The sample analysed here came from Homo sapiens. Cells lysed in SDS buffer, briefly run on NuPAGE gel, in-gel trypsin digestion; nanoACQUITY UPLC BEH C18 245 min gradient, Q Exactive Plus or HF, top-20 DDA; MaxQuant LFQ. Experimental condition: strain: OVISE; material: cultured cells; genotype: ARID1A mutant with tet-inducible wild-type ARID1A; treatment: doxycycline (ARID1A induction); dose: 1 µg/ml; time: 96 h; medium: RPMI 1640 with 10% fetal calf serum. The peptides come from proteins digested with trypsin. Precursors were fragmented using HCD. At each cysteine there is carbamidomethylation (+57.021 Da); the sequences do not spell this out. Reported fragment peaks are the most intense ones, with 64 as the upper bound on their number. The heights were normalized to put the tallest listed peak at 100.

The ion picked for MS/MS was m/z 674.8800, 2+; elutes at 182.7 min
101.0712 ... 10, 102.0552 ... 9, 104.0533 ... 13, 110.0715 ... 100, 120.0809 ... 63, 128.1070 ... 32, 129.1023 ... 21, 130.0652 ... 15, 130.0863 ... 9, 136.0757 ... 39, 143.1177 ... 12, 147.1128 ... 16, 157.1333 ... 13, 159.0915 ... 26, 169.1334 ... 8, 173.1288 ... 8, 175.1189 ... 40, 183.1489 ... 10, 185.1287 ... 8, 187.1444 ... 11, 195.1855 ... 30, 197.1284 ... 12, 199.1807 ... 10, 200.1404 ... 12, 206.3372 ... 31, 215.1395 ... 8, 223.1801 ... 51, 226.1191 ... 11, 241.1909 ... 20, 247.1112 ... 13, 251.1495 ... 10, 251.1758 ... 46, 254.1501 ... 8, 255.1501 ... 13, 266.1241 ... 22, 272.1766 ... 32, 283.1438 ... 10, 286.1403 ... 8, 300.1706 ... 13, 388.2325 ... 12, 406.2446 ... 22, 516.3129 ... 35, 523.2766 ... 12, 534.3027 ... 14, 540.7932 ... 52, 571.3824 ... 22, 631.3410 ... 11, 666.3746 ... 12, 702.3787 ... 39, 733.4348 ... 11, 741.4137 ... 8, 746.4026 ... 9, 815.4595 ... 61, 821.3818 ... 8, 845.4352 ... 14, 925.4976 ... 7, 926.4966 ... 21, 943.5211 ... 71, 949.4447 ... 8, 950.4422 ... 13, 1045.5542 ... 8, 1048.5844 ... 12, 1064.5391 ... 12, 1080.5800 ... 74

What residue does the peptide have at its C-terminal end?
R = arginine.

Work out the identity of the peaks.
175.1189 (y_1); 516.3129 (y_4); 631.3410 (y_5); 702.3787 (y_6); 815.4595 (y_7); 943.5211 (y_8); 1080.5800 (y_9); 540.7932 (y_9++); 406.2446 (b_3); 534.3027 (b_4); 926.4966 (y_8-NH3); 251.1758 (b_2-H2O); 388.2325 (b_3-H2O); 128.1070 (a_1); 241.1909 (a_2); 666.3746 (parent-NH3++); 157.1333 (LA-CO internal); 185.1287 (LA internal); 251.1495 (LH internal); 266.1241 (HQ internal); 101.0712 (imm. Q); 102.0552 (imm. E); 110.0715 (imm. H)

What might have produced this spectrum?
(+42.01)-LLHQLADLVER - confident, 99%

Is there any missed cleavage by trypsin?
No site was missed.